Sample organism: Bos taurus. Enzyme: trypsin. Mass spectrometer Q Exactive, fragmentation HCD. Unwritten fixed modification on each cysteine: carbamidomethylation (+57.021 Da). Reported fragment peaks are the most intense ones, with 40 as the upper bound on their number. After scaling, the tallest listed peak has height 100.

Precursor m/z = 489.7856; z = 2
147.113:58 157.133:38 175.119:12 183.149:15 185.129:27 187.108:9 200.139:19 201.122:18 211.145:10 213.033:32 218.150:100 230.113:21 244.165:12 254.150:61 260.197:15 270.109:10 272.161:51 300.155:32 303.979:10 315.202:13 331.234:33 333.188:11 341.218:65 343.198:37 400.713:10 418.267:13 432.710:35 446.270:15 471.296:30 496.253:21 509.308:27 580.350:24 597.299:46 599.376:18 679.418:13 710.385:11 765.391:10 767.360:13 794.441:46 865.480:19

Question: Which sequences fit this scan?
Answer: LADVAPAPPK (0.99)

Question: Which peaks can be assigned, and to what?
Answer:
147.113,y1
157.133,a2
185.129,b2
244.165,y2
272.161,a3
300.155,b3
341.218,y3
509.308,y5
580.350,y6
679.418,y7
794.441,y8
865.480,y9

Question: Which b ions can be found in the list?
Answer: b2 and b3.

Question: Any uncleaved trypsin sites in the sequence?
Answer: None were missed.

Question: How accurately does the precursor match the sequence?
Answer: m/z (calc) = 489.7846; error = +2.1 ppm.